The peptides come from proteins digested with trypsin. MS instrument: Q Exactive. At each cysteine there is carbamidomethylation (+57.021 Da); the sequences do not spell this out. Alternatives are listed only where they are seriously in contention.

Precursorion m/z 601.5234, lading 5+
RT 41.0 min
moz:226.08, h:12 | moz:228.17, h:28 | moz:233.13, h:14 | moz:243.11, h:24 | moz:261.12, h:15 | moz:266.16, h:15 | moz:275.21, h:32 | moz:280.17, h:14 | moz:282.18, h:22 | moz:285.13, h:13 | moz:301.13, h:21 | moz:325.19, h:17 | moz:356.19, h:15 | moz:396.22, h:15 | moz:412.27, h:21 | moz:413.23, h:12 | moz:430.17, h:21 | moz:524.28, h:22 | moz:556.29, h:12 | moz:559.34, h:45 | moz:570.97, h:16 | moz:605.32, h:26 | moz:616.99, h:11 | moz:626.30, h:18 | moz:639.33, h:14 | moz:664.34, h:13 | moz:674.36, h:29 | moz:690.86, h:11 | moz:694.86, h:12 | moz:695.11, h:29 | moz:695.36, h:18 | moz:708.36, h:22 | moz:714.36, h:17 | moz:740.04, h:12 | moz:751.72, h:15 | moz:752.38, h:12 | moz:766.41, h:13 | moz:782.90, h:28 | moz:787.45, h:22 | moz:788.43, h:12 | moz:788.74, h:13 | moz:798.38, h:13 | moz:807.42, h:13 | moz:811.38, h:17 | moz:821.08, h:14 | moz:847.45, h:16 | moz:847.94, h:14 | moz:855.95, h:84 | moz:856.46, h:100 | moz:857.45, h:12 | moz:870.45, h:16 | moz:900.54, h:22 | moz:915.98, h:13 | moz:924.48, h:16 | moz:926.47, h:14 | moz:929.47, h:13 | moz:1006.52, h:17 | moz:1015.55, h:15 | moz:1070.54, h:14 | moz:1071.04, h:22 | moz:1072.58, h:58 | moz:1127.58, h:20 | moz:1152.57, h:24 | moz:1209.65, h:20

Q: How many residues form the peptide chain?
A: Peptide length = 25 residues.

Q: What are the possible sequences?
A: VKPAINQIEYHPYLQHGDLLDFHKK
Estimated confidence: very strong
Close rivals: n/a

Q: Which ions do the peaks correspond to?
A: b2 at 228.17, int PY-CO at 233.13, int NQ at 243.11, int PY at 261.12, int HK at 266.16, y2 at 275.21, y4++ at 280.17, int PAI at 282.18, int FH at 285.13, int YH at 301.13, int INQ at 356.19, int PAIN at 396.22, y3 at 412.27, int EYH at 430.17, int PAINQ at 524.28, b14+++ at 556.29, y4 at 559.34, y14+++ at 570.97, y10++ at 605.32, int PYLQH at 639.33, y5 at 674.36, y18+++ at 751.72, y6 at 787.45, y13++ at 807.42, y14-NH3++ at 847.45, y14++ at 855.95, y14++ isotope at 856.46, y7 at 900.54, y15-NH3++ at 915.98, y15++ at 924.48, y8 at 1015.55, y17++ at 1070.54, y17++ isotope at 1071.04, y9 at 1072.58, y10 at 1209.65

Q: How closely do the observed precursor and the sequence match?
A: The expected m/z is 601.5226, making the error +1.3 ppm.